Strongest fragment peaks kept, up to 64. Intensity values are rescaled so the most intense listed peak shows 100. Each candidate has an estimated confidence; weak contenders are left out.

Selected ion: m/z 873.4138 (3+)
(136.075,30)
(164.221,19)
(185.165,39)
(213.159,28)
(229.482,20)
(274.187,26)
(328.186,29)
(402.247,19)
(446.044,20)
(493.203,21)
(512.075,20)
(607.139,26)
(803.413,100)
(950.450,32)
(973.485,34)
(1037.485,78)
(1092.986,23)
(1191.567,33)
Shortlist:
  VLDAAGDKYSGNINYSM(ox)GGT(fo)WQVK, speculative, 35%
Ions assigned: 136.075: Imm-Y, 185.165: a2, 213.159: b2, 328.186: b3, 803.413: y7, 950.450: y8, 973.485: y9-CH4SO, 1037.485: y9, 1191.567: b12

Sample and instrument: Proteins were cut into peptides with trypsin.